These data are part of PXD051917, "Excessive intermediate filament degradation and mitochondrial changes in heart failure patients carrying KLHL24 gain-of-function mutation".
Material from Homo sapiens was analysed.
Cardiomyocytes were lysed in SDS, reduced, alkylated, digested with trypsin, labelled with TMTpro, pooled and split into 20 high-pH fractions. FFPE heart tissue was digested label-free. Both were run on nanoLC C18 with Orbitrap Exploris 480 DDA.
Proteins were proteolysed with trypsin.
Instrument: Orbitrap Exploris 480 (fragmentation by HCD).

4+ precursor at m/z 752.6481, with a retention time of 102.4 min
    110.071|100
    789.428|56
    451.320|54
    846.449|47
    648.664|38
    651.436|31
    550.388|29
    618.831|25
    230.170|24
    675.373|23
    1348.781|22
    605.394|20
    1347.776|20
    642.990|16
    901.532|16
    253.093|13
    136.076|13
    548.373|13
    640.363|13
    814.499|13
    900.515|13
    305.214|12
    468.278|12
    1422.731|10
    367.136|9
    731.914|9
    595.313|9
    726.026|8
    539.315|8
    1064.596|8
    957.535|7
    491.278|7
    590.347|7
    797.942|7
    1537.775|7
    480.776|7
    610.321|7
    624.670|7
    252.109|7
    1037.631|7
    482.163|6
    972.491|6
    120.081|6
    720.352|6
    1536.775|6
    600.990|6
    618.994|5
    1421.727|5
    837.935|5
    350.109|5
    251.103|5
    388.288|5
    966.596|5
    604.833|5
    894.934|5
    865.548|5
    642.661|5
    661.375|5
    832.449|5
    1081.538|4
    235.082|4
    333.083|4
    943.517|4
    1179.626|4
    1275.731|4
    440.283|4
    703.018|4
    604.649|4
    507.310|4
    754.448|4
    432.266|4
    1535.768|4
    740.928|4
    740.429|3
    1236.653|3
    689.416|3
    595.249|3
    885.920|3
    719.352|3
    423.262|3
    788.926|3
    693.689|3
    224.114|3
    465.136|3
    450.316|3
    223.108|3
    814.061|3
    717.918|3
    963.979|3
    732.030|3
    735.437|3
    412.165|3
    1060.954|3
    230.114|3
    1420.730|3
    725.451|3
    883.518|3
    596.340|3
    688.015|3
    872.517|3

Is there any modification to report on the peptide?
Yes, a TMTpro tag on the N-terminus and a TMTpro tag on K20.

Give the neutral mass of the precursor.
3006.563 Da, which is the difference m/z − 1.00728 multiplied by 4.

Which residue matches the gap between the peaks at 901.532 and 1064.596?
Gap: 163.064 | Match: tyrosine (Y) | Residue mass: 163.063

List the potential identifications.
1. (+304.21)-GEVVRDFEIIDNHDYSYTVK(+304.21): near certain

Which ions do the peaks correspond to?
imm H = 110.071; imm F = 120.081; imm Y = 136.076; int. YS-28 = 223.108; int. NH-28 = 224.114; int. YS = 251.103; int. NH = 252.109; int. HD = 253.093; whole tag = 305.214; int. DNH = 367.136; b5^2 = 423.262; y1 = 451.320; b6^2 = 480.776; int. DNHD = 482.163; b2 = 491.278; y2 = 550.388; b3 = 590.347; b13^3 = 610.321; b8^2 = 618.831; b14^3 = 648.664; y3 = 651.436; b9^2 = 675.373; b4 = 689.416; b15^3 = 703.018; b10^2 = 731.914; b16^3 = 732.030; b11^2 = 789.428; y4 = 814.499; b12-17^2 = 837.935; b12^2 = 846.449; y5-18 = 883.518; y5 = 901.532; b6-17 = 943.517; b14-17^2 = 963.979; b14^2 = 972.491; y6 = 1064.596; y7 = 1179.626; b8 = 1236.653

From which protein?
Filamin-C (FLNC, Q14315), residues 912 to 931.

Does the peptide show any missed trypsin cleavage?
After R5; 1 in total.

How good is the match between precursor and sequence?
The calculated value is m/z 752.6469, and the resulting error is +1.6 ppm.